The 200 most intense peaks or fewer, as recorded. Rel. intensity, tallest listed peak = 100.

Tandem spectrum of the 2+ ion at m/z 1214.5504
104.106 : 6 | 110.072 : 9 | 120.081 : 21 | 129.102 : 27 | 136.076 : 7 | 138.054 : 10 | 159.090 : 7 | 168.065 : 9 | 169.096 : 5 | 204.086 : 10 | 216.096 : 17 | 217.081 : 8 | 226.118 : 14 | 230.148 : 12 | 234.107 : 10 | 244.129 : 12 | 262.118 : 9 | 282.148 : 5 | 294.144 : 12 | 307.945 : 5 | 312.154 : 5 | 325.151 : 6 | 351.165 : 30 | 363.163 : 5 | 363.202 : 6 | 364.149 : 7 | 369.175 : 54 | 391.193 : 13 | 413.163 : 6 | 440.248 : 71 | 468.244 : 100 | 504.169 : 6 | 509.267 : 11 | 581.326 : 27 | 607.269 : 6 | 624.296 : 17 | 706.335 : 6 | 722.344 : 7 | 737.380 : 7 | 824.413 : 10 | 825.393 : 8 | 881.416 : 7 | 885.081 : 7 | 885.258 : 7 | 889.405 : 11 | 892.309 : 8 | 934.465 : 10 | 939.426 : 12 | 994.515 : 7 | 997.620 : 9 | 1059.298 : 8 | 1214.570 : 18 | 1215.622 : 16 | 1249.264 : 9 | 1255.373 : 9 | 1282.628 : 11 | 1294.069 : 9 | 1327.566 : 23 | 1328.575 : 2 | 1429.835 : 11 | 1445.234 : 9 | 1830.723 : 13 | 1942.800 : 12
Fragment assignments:
  234.107 y2+ +NT
  509.267 y4+ +KF
  624.296 y5+ +D
  737.380 y6+ +I
  824.413 y7+ +S
  939.426 y8+ +D
  1327.566 y11+ +C(+57.02)DI
  1830.723 y15+
  216.096 y2-H2O+
  217.081 y2-NH3+
  363.163 y3-H2O+
  364.149 y3-NH3+
  607.269 y5-NH3+
  312.154 b3-NH3+
  369.175 b4-NH3+
  468.244 b5-NH3+
  581.326 b6-NH3+
  244.129 internal DK
  262.118 internal FN
  391.193 internal DKF
  504.169 internal LDDC(+57.02)
  120.081 immonium F
  1328.575 y11+ M+1
Candidates, best first: {"QVTGVLDDC(+57.02)LC(+57.02)DIDSIDKFNT": "90%"}
Modified residues: carbamidomethylation on C9 and carbamidomethylation on C11
Theoretical neutral mass: 2427.0934 Da
Intensity explained: 46%
Bond coverage: 8 of 20
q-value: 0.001
Protein: ERO1-like protein beta (Ero1b, Q8R2E9)
Stretches of unproven order: Q1-L6, D7-L10, C11-I13, K18-F19, N20-T21

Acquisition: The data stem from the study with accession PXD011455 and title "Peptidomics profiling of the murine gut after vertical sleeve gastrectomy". Species of origin: Mus musculus. Recorded for this sample: extract: 80% acetonitrile supernatant, HLB solid phase extraction, reduced and alkylated peptides. A protease was not used on the sample before the peptides were measured. Measured on Q Exactive.